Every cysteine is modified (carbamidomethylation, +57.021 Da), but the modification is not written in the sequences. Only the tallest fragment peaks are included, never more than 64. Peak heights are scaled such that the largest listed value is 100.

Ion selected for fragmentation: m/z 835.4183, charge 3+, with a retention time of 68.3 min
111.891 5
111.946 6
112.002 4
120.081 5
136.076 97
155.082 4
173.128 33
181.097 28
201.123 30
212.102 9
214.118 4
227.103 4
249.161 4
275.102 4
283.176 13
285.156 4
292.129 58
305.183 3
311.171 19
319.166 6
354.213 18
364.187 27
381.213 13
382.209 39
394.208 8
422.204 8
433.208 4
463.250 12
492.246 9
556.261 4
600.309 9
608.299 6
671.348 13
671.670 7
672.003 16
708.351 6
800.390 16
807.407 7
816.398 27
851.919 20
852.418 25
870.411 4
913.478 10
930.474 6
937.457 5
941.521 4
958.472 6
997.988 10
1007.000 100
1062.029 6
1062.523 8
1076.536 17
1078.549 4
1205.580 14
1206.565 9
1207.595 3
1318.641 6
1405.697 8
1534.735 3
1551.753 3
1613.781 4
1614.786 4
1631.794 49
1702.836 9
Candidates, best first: {"SLYQPGGVAPESLEYIEAHGTGTK": "near certain, 99%"}
Chemical formula: C111H170N28O38
Theoretical neutral mass: 2503.2231 Da
Precursor error: +4.0 ppm
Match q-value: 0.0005
Protein: Fatty acid synthase (Fasn, P12785)
Precursor neutral mass: 2503.233 Da
Stretches of unproven order: S1-L2, G6-V8, S12-L13, G20-T21, G22-K24
Fragment assignments:
Imm-Y	136.076
internal PG	155.082
a2	173.128
b2	201.123
internal PGG	212.102
internal GGV	214.118
internal PE	227.103
internal GGVA	285.156
internal YQ	292.129
y3	305.183
internal PGGV	311.171
b3	364.187
internal PGGVA	382.209
y5	463.250
b4	492.246
internal PESLE	556.261
y6	600.309
y7	671.348
y8	800.390
y15²⁺	816.398
y16²⁺	851.919
y16²⁺ isotope	852.418
y9	913.478
y19²⁺	958.472
y20-H2O²⁺	997.988
y20²⁺	1007.000
y21-H2O²⁺	1062.029
y21-NH3²⁺	1062.523
y10	1076.536
y11	1205.580
y13	1405.697
y14	1534.735
y15-H2O	1613.781
y15-H2O isotope	1614.786
y15	1631.794
y16	1702.836

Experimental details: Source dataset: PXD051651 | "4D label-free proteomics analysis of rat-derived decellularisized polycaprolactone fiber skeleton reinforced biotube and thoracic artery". Material from Rattus norvegicus was analysed. Experimental condition: material: decellularized polycaprolactone fiber reinforced biotube. Digestion enzyme: trypsin. Acquisition details: instrument Orbitrap Fusion, fragmentation HCD.